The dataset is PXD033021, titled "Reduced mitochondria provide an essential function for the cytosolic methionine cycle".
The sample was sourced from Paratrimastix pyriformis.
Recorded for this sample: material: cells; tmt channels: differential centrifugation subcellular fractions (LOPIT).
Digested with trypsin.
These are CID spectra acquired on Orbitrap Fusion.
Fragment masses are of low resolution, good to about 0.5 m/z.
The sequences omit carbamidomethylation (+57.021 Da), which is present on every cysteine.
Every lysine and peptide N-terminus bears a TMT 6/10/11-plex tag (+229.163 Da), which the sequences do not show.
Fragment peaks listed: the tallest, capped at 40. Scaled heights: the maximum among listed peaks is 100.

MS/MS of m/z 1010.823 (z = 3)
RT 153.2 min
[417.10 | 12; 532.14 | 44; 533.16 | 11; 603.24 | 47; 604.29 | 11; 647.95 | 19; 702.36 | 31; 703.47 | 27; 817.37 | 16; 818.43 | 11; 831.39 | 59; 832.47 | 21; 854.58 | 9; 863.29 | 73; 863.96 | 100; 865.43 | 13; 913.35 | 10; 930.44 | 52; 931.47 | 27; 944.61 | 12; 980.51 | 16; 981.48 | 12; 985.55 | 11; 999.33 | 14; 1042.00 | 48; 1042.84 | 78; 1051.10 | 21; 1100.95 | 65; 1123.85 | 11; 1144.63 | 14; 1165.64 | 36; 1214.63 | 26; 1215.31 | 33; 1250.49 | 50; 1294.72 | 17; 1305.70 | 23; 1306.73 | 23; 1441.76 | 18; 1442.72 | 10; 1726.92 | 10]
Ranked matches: {"VCTLNYGQEFGN[Deamidated]LCTIVEVADQNR": "probable"}
Monoisotopic mass: 3029.4426 Da
Bonds covered: 13 of 23
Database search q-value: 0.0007
From protein: 60 ribosomal protein L14 (PAPYR_418, A0ABQ8UZG2)
Species: Paratrimastix pyriformis
Residues the ladder does not order: V1-N5, G7-Q8, G11-L13, T15-I16, Q22-R24
Peaks accounted for: 417.10 (y3+), 532.14 (y4+), 603.24 (y5+), 702.36 (y6+), 831.39 (y7+), 930.44 (y8+), 1144.63 (y10+), 817.37 (b5+), 980.51 (b6+), 1165.64 (b8+), 1294.72 (b9+), 647.95 (b9++), 1441.76 (b10+), 1726.92 (b13+), 863.96 (b13++), 1051.10 (b16++), 1100.95 (b17++), 1214.63 (b19++), 1250.49 (b20++), 913.35 (y8-NH3+), 985.55 (b15-H2O++), 1042.00 (b16-H2O++), 533.16 (y4+ 13C), 604.29 (y5+ 13C), 818.43 (b5+ 13C), 832.47 (y7+ 13C), 931.47 (y8+ 13C), 981.48 (b6+ 13C), 1442.72 (b10+ 13C)